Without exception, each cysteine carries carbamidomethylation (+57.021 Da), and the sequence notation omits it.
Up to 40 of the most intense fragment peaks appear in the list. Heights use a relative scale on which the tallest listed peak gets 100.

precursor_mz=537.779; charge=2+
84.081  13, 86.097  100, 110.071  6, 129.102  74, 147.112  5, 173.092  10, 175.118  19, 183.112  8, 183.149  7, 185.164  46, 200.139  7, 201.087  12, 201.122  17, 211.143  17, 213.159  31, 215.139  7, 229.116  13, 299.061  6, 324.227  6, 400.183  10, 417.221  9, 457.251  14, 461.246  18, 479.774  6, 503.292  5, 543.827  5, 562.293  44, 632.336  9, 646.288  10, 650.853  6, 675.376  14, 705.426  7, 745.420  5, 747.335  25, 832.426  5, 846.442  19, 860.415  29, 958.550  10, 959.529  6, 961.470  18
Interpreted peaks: y1 at 175.12 | y4 at 461.25 | y5 at 562.29 | y6 at 675.38 | y8 at 846.44 | y9 at 961.47 | b2 at 229.12 | b4 at 400.18 | a2 at 201.12 | internal IT at 215.14 | immonium L/I at 86.10
Call: IDGNITGTQR, probability 99%
Mods: none | Theoretical neutral mass: 1073.5465 Da | Share of listed intensity explained: 41% | Bonds covered: 6 of 9
Apparently also in the isolation window: IVITNDQNR (2+, m/z 536.79): b2 at 213.16 | y3 at 417.22 | y5 at 646.29 | y6 at 747.34 | y7 at 860.42

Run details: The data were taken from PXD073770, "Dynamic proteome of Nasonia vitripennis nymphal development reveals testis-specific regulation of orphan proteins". In terms of species, the sample is from Nasonia vitripennis. Proteins were subjected to digestion with trypsin. MS/MS acquired on Q Exactive HF.